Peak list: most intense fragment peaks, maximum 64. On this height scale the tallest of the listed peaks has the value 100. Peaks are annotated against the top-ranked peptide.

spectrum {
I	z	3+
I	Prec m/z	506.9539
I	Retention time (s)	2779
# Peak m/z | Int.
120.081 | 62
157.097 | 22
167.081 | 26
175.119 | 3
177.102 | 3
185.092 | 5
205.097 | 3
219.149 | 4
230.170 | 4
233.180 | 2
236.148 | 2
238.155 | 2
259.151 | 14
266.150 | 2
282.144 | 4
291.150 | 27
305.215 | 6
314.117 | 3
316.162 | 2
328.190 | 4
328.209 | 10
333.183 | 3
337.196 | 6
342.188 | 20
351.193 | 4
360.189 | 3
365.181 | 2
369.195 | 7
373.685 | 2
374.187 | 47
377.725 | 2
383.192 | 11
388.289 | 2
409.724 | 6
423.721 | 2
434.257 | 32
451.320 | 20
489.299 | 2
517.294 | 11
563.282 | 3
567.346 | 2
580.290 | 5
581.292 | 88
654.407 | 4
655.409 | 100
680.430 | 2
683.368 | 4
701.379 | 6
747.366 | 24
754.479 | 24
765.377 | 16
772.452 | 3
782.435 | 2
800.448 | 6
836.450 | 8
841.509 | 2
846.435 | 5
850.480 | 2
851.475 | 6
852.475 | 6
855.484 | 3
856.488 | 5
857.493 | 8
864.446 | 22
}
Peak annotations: 451.320 = y(1) +K[TMTpro], 655.409 = y(3) +FG, 328.209 = y(3)++, 754.479 = y(4) +V, 841.509 = y(5) +S, 434.257 = b(1) +[TMTpro]-E, 581.292 = b(2) +M[Oxidation], 765.377 = b(4) +PS, 864.446 = b(5) +V, 517.294 = b(2)-CH4SO, 563.282 = b(2)-H2O, 701.379 = b(4)-CH4SO, 747.366 = b(4)-H2O, 800.448 = b(5)-CH4SO, 846.435 = b(5)-H2O, 836.450 = a(5), 157.097 = internal-PS-CO, 167.081 = internal-PS-H2O, 177.102 = internal-FG-CO, 185.092 = internal-PS, 205.097 = internal-FG, 120.081 = Imm-F, 305.215 = cleaved tag
Sequence: [TMTpro]-EM[Oxidation]PSVFGK[TMTpro]
Probability correct: 99%
PTMs: a TMTpro tag on the N-terminus, oxidation on M2 and a TMTpro tag on K8
Molecular formula: C56[13C]14H113N11[15N]4O19S
Explained intensity: 67%
Protein: EH domain-containing protein 3 (Ehd3, Q9QXY6)
Organism: Mus musculus
Measured neutral mass: 1517.840 Da
Order not shown by the fragments: F6-G7

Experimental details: The sample was sourced from Mus musculus. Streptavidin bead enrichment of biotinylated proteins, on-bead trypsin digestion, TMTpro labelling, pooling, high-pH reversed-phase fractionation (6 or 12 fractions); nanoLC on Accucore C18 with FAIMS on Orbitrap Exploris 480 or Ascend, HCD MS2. Digestion: trypsin. How were the ions fragmented? By HCD.